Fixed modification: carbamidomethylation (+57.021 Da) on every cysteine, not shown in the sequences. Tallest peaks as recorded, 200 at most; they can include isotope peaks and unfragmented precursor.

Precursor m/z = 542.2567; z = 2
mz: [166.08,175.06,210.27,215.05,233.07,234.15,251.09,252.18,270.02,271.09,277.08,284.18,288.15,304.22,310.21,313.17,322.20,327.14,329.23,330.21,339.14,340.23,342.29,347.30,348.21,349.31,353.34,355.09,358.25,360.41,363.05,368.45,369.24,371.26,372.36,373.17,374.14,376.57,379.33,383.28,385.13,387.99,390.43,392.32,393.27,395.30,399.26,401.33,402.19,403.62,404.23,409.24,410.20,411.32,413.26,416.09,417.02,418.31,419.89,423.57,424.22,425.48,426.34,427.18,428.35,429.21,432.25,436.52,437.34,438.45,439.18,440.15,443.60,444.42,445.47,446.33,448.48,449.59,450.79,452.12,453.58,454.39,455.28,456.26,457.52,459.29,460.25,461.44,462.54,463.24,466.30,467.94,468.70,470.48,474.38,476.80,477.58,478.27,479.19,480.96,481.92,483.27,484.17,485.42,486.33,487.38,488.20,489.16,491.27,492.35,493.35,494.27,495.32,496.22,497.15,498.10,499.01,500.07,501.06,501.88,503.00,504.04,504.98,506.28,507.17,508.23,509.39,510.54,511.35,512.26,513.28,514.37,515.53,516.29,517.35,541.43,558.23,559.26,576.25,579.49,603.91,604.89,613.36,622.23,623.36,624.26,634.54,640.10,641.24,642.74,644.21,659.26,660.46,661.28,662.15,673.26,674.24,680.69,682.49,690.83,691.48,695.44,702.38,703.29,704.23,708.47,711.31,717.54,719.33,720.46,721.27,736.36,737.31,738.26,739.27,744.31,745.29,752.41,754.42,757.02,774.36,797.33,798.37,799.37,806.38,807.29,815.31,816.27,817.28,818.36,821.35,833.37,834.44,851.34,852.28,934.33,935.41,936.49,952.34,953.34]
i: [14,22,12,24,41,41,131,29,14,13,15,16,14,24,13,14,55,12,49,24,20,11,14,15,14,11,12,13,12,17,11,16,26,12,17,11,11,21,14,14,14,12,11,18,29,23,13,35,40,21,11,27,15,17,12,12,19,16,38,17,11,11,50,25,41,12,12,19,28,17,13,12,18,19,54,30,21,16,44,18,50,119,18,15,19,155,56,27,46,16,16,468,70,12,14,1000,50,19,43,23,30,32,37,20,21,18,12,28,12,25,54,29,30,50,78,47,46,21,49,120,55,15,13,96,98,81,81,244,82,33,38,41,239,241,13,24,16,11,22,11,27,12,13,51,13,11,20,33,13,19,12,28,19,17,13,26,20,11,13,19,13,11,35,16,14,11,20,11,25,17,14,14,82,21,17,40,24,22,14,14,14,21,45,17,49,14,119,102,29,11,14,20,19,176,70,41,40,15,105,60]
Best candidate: LHAADNDNTI (prob. 0.99)
Modified residues: none
Theoretical neutral mass: 1082.4993 Da
Precursor mass error: -0.4 ppm
Bond coverage: 8 of 9
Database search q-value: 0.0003
Observed mass: 1082.499 Da
Residues whose order the peaks leave open: L1-H2
Explained peaks:
b2 251.09
b3-18 304.22
b3 322.20
b4 393.27
b9-18^2 467.94
b9^2 or y9-18^2 476.80
y5 576.25
b6 622.23
b6 iso1 623.36
y6-18 673.26
b7-18 719.33
b7 737.31
b7 iso1 738.26
y7-18 744.31
y8-18 815.31
b8 851.34
b8 iso1 852.28
b9 952.34

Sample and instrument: The sample was taken from Trypanosoma cruzi Dm28c. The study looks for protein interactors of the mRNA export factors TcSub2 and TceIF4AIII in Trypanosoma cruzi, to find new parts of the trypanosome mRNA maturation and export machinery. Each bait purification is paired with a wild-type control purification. Conditions of this sample: strain: Dm28c; genotype: wild type. The proteins had been digested by trypsin. Recorded on LTQ Orbitrap XL ETD. MS2 resolution: low (0.5 m/z tolerance).